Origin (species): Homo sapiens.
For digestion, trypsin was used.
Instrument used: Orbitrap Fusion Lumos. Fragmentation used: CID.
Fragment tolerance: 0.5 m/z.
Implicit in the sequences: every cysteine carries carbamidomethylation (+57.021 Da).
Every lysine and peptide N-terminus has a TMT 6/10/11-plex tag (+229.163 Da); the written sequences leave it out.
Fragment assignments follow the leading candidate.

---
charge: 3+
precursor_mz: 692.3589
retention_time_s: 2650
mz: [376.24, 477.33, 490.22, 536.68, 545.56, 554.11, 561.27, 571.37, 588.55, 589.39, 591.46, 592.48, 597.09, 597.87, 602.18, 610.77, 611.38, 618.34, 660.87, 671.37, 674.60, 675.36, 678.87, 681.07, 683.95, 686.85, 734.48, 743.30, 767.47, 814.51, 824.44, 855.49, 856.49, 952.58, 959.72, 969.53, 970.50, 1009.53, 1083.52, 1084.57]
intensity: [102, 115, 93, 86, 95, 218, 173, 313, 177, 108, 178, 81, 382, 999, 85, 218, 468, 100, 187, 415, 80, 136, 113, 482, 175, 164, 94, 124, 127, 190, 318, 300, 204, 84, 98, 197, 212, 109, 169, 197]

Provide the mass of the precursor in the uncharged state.
With 1.00728 as the proton mass, (m/z − 1.00728) × 3 = 2074.055 Da.

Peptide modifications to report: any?
None.

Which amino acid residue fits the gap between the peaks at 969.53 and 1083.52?
The separation is 113.99, consistent with asparagine (N) at residue mass 114.04.

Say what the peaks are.
376.24 y(1) | 477.33 y(2) | 554.11 y(7)²⁺ | 591.46 y(3) | 592.48 y(3)+i | 610.77 b(8)²⁺ | 611.38 y(8)²⁺ | 675.36 y(4)-NH3 | 743.30 b(10)²⁺ | 855.49 y(5) | 856.49 y(5)+i | 969.53 b(6) | 1083.52 b(7)

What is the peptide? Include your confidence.
YAVQYDNHYTNTK
Estimated confidence: high, 99%

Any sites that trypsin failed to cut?
No site was missed.